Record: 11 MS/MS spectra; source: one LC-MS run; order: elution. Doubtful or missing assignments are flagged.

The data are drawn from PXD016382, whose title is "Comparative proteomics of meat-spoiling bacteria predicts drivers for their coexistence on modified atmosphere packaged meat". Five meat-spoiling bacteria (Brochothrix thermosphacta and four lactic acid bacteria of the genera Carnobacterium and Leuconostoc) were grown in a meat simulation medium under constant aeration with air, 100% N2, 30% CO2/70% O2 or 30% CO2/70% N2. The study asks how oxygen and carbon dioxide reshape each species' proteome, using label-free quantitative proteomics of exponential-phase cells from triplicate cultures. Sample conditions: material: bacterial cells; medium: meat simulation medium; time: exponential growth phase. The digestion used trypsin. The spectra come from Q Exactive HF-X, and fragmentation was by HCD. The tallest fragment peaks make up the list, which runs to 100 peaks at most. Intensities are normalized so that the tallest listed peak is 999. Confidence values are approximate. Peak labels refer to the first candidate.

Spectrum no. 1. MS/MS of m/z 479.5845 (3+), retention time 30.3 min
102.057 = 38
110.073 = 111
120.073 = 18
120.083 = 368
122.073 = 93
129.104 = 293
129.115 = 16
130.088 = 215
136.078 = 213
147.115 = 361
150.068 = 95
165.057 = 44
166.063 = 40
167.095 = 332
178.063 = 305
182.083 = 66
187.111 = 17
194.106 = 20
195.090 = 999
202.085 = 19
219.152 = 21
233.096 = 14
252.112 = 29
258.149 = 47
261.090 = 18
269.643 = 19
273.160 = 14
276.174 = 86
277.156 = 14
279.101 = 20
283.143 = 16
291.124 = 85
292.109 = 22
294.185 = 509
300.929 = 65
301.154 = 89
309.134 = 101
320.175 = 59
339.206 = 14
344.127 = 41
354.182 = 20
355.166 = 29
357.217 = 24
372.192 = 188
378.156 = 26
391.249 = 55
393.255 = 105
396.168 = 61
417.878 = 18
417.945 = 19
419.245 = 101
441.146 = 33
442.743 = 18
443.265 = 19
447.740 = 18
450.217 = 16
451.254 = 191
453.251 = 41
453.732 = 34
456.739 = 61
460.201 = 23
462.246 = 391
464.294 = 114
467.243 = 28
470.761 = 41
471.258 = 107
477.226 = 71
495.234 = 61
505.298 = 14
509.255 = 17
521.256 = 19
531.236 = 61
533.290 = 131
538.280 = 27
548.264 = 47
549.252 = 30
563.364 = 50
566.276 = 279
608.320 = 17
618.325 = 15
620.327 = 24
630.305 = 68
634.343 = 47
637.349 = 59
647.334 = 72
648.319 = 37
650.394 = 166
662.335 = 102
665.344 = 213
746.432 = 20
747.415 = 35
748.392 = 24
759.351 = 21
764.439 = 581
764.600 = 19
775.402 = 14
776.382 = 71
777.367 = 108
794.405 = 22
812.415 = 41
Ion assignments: none
Top hit: no confident match
Precursor neutral mass: 1435.732 Da

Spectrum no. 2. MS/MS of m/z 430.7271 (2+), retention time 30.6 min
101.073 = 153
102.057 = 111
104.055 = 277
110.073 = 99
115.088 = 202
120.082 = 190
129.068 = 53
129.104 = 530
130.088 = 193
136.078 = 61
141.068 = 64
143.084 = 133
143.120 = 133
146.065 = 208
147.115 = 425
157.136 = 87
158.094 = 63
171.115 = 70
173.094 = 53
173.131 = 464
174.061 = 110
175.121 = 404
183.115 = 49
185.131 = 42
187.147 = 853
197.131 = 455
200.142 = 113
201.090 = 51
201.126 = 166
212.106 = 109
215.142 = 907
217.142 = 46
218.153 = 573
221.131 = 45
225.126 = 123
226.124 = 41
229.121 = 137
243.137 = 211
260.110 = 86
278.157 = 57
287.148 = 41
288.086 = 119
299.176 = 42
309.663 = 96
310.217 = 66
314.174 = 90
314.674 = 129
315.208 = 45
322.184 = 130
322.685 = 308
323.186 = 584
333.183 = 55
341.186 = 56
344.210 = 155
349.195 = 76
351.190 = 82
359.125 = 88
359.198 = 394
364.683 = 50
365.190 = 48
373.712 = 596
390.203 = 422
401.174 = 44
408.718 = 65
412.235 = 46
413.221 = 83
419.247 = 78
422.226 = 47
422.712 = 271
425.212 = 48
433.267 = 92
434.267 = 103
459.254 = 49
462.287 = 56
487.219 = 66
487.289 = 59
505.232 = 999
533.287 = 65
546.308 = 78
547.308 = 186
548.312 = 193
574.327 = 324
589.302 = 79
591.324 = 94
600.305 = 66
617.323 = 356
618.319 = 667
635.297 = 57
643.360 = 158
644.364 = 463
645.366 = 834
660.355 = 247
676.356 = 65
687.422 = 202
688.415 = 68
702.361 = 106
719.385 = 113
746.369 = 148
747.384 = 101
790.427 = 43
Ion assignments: 102.057 (a1); 129.104 (y1-H2O); 130.088 (y1-NH3); 147.115 (y1); 200.142 (y2-H2O); 201.126 (y2-NH3); 215.142 (a2); 218.153 (y2); 225.126 (b2-H2O); 243.137 (b2); 288.086 (int DGD); 309.663 (y6 2+); 333.183 (y3); 359.125 (int DGDA); 390.203 (y4); 401.174 (int IDGD); 487.219 (y5-H2O); 505.232 (y5); 600.305 (y6-H2O); 618.319 (y6)
Top hit: ELIDGDAK
Match confidence: near certain
Cleavages seen: 6 of 7 | Precursor neutral mass: 859.440 Da | Stretches of unproven order: E1-L2
Probably mixed in: AAQELAMK (2+, m/z 431.24): 143.084 (b2); 278.157 (y2); 349.195 (y3); 591.324 (y5); 719.385 (y6); 790.427 (y7)

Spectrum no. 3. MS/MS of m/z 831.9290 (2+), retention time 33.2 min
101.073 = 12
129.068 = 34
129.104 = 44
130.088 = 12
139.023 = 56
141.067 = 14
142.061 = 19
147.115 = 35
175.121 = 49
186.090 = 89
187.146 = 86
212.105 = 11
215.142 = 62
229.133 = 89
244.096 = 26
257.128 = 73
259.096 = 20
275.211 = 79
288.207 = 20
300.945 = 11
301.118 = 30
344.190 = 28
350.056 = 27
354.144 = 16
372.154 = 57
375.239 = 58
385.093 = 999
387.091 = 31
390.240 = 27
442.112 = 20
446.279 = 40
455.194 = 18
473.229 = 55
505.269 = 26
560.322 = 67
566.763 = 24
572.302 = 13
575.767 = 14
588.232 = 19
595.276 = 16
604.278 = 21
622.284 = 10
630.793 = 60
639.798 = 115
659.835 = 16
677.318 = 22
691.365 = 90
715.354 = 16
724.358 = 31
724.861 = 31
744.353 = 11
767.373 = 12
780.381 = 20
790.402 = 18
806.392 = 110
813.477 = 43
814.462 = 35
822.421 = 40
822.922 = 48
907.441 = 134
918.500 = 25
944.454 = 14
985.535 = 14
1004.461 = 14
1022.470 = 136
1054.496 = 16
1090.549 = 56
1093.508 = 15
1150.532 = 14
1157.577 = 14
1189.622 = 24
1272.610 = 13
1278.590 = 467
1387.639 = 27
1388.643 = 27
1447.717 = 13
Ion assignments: none
Top hit: unknown
Precursor neutral mass: 1661.843 Da

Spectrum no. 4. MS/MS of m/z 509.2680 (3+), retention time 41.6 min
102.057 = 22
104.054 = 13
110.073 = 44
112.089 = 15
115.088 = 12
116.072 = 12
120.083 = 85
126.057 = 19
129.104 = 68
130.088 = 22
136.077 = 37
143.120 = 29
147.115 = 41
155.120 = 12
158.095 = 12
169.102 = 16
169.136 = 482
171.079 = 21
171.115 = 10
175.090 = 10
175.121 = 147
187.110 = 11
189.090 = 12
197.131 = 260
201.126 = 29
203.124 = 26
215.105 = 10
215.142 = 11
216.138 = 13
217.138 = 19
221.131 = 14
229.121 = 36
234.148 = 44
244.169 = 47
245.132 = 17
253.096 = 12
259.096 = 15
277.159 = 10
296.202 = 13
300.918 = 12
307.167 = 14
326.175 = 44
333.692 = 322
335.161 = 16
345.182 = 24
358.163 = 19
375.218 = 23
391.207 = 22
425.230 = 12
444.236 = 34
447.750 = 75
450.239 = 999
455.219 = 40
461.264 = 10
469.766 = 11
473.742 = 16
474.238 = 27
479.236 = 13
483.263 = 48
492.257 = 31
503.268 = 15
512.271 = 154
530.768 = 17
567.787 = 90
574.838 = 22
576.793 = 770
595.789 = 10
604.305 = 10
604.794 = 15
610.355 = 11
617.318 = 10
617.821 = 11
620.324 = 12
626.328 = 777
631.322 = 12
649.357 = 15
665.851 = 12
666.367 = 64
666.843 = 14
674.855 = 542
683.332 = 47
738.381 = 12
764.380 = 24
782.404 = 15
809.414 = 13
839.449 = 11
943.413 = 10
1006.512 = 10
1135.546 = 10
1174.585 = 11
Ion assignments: none
Top hit: no peptide assigned
Precursor neutral mass: 1524.782 Da

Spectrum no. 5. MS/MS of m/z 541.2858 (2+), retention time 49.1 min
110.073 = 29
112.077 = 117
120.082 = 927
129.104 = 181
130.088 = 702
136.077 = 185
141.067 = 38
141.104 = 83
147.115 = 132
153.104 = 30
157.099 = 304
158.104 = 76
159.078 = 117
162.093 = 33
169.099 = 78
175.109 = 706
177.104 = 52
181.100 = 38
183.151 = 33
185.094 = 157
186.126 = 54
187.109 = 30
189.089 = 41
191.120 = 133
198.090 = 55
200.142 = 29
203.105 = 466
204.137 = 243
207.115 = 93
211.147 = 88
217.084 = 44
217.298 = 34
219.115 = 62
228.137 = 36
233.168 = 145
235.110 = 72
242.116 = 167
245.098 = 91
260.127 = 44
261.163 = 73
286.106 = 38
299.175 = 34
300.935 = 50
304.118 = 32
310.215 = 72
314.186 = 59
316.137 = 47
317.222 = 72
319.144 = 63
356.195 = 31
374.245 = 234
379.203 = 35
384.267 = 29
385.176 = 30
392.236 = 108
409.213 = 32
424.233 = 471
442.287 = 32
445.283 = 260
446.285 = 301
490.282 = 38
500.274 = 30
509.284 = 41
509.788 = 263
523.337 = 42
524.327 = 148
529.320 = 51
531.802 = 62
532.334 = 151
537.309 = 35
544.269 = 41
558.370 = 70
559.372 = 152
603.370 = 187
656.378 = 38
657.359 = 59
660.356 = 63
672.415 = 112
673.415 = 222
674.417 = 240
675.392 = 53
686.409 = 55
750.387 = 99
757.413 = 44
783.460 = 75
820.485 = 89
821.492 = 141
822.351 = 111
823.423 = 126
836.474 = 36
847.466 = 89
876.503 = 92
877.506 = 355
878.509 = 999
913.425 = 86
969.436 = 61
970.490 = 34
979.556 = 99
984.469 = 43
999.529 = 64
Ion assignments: 120.082 (immonium F); 207.115 (a2); 235.110 (b2); 392.236 (y7-CH4SO 2+); 424.233 (y7 2+); 509.284 (prec-CH4SO 2+); 532.334 (y4); 603.370 (y5); 686.409 (y6-CH4SO); 750.387 (y6); 783.460 (y7-CH4SO); 847.466 (y7)
Top hit: FSPM[Oxidation]APLFR
Match confidence: toss-up
Precursor neutral mass: 1080.557 Da

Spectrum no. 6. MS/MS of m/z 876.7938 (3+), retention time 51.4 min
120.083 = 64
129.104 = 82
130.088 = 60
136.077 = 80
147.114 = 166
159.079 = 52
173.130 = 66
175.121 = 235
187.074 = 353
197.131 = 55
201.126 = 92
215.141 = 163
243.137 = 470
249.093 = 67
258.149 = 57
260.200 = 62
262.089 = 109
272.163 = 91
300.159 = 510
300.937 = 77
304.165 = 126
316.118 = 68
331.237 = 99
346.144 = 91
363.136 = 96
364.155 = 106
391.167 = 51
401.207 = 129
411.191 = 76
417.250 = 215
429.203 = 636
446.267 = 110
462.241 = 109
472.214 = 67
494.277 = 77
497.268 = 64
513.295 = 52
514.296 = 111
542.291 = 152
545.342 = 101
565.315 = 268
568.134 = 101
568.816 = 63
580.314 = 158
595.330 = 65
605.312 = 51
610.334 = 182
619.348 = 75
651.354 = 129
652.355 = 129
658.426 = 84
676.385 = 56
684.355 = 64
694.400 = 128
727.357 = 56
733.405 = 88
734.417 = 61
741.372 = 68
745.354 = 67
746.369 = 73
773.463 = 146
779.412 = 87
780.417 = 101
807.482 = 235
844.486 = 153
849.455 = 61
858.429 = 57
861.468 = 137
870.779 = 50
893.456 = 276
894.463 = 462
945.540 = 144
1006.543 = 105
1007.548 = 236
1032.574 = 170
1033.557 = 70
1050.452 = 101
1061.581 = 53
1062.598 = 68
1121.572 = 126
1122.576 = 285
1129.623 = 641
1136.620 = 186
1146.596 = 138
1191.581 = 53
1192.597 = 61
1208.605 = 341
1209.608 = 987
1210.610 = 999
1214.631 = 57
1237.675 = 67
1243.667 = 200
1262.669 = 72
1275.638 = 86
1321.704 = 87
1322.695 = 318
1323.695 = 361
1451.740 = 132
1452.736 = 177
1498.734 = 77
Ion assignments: none
Top hit: none found
Precursor neutral mass: 2627.360 Da

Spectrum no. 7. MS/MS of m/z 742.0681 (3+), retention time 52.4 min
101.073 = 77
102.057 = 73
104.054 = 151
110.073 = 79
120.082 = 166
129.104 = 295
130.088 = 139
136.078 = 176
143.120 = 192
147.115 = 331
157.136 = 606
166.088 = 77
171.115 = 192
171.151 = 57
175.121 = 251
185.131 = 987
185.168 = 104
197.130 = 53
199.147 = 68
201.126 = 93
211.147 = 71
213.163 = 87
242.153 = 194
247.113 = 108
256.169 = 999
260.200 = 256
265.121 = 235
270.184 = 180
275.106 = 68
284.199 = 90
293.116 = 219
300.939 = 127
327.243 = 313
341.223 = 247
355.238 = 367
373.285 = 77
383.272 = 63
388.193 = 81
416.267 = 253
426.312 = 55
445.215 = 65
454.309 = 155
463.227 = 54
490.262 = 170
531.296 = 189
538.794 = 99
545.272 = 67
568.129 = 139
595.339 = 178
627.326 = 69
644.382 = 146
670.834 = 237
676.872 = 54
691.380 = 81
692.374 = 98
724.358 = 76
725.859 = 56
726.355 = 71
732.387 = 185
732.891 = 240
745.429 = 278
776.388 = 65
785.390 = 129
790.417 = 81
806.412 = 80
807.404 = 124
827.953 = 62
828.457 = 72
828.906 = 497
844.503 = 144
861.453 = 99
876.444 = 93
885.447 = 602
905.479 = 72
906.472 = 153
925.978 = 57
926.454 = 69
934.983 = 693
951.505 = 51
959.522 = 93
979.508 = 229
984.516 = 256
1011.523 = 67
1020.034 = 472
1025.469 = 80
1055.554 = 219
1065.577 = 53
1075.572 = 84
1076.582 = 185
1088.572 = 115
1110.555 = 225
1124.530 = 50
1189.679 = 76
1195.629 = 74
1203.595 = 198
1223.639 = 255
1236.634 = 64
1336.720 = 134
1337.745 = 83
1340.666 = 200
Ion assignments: none
Top hit: unidentified
Precursor neutral mass: 2223.182 Da

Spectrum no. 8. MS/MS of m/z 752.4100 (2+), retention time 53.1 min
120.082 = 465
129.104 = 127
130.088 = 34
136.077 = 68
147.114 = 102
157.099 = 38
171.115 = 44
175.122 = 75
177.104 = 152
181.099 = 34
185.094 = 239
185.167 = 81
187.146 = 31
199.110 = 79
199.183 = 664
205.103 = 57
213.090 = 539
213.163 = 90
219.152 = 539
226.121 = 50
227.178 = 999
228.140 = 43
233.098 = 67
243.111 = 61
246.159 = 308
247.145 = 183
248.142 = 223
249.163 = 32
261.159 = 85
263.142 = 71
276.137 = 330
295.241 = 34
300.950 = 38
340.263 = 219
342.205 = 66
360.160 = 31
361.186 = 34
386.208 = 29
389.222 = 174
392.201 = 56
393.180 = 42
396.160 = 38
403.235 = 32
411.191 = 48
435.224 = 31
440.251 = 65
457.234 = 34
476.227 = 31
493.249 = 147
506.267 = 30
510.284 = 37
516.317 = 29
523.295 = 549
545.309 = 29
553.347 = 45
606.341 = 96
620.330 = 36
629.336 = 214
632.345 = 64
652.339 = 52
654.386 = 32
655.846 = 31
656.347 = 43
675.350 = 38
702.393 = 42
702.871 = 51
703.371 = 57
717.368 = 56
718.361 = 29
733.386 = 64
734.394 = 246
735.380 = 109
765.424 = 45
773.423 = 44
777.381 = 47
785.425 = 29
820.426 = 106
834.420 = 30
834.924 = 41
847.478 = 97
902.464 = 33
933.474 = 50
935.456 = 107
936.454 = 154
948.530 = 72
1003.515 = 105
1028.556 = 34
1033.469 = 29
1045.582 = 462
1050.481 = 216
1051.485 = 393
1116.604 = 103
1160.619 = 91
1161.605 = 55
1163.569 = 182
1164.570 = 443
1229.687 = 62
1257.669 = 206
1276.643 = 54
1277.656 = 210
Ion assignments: 120.082 (immonium F); 129.104 (y1-H2O); 130.088 (y1-NH3); 147.114 (y1); 219.152 (a2); 247.145 (b2); 261.159 (y2); 360.160 (int FPD); 392.201 (y3); 411.191 (int PDPT); 476.227 (y4-NH3); 493.249 (y4); 523.295 (y9 2+); 606.341 (y5); 620.330 (y11-H2O 2+); 629.336 (y11 2+); 652.339 (int PDPTIQ); 654.386 (int PTIQIT); 702.871 (y12 2+); 703.371 (y12 2+ 13C); 717.368 (y6-NH3); 734.394 (y6); 847.478 (y7); 948.530 (y8); 1028.556 (y9-NH3); 1045.582 (y9); 1160.619 (y10); 1257.669 (y11)
Top hit: VFPDPTIQITMNK
Match confidence: near certain
Cleavages seen: 12 of 12 | Precursor neutral mass: 1502.805 Da | Stretches of unproven order: none

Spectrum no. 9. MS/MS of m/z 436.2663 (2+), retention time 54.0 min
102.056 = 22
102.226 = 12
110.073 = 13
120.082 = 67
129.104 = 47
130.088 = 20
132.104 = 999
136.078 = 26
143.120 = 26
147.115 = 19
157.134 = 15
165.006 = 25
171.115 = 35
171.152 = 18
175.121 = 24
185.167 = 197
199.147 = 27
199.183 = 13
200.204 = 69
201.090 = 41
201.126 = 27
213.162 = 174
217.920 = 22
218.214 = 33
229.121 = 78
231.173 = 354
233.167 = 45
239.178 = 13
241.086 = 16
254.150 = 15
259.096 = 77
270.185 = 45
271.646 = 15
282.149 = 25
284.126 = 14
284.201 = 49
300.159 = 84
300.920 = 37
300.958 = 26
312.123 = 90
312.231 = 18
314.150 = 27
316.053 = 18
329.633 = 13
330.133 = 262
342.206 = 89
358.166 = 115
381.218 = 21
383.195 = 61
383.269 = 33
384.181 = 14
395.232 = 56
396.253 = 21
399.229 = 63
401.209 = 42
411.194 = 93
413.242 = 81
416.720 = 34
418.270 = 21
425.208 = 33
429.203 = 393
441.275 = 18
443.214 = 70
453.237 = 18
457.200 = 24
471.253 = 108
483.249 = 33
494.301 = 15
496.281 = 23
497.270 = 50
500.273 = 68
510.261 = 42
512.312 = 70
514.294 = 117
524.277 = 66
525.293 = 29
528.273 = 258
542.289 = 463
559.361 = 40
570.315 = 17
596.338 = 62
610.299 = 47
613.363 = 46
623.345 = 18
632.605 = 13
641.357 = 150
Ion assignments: 102.056 (immonium E); 132.104 (y1); 143.120 (int AV-CO); 171.115 (int AV); 171.152 (int VV-CO); 185.167 (a2); 199.147 (int VV); 201.090 (int EA); 201.126 (int VE-CO); 213.162 (b2); 229.121 (int VE); 231.173 (y2); 241.086 (int EE-H2O); 259.096 (int EE); 270.185 (int AVV); 282.149 (int EAV-H2O); 300.159 (int EAV); 312.123 (int EEA-H2O); 312.231 (y3-H2O); 330.133 (int EEA); 342.206 (b3); 358.166 (int VEE); 383.269 (y4-H2O); 399.229 (int EAVV); 429.203 (int VEEA); 453.237 (b4-H2O); 471.253 (b4); 512.312 (y5-H2O); 514.294 (a5); 524.277 (b5-H2O); 542.289 (b5); 613.363 (a6); 623.345 (b6-H2O); 641.357 (b6)
Top hit: IVEEAVVL
Match confidence: likely
Next best: IVEEAVVI [long shot]
Precursor neutral mass: 870.518 Da

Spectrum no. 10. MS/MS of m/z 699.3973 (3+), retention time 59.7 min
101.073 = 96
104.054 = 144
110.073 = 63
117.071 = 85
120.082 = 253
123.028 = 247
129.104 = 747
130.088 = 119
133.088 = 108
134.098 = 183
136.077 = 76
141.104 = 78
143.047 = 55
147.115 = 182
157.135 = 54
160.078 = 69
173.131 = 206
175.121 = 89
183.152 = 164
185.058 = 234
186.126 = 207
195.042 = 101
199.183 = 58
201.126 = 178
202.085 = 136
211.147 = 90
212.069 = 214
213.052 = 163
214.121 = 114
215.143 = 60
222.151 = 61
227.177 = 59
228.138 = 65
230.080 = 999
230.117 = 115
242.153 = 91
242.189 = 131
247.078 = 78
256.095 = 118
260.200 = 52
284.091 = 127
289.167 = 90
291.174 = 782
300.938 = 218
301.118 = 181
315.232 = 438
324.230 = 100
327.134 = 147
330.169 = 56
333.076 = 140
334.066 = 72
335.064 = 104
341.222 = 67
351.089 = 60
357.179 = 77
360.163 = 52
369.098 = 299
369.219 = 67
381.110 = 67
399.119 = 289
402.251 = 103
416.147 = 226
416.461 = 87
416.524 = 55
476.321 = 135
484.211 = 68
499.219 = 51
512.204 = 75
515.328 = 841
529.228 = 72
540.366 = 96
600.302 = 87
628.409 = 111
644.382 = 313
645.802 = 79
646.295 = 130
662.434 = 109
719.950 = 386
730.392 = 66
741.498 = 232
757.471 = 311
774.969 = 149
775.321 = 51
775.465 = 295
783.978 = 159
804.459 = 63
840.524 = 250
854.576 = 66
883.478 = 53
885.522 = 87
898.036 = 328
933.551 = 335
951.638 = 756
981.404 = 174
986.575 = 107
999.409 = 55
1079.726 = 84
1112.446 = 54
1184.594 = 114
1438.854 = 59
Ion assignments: 101.073 (immonium Q); 104.054 (immonium M); 129.104 (y1-H2O); 130.088 (y1-NH3); 147.115 (y1); 201.126 (y4-NH3 2+); 202.085 (a2); 212.069 (b2-H2O); 213.052 (b2-NH3); 230.080 (b2); 242.189 (y2-H2O); 260.200 (y2); 284.091 (b3-NH3); 301.118 (b3); 324.230 (int LIP); 357.179 (int DLQ); 369.219 (int IPTG); 399.119 (b4-NH3); 416.147 (b4); 512.204 (b5-NH3); 515.328 (y5); 529.228 (b5); 628.409 (y6); 741.498 (y7); 775.465 (y14-H2O 2+)
Top hit: DNADLQNM[Oxidation]LKPVLIPTGIK
Match confidence: very likely
Cleavages seen: 9 of 18 | Precursor neutral mass: 2095.170 Da | Stretches of unproven order: D1-N2, Q6-V12, P15-G17

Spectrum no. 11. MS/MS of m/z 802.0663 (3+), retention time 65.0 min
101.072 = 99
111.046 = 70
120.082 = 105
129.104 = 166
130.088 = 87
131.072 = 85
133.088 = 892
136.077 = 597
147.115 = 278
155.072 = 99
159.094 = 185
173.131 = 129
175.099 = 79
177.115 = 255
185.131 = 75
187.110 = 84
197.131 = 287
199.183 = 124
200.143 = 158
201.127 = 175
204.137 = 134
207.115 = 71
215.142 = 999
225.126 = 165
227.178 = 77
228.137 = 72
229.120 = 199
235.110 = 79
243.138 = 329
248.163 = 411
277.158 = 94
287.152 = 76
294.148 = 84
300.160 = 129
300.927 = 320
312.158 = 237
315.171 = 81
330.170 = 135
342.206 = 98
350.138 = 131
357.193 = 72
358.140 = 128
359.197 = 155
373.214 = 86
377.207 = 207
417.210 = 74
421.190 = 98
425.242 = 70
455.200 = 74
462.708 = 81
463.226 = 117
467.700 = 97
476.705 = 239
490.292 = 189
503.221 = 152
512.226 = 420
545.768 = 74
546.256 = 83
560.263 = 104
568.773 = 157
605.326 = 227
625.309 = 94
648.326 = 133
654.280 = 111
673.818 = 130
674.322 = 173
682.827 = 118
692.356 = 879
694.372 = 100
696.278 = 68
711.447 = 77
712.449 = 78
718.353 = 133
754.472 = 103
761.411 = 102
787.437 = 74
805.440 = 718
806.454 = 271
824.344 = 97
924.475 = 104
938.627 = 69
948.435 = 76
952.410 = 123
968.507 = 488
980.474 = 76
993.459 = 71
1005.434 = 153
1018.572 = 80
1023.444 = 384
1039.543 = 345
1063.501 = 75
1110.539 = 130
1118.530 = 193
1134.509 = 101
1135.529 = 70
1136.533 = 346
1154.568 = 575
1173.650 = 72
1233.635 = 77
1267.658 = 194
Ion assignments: none
Top hit: unassigned
Precursor neutral mass: 2403.177 Da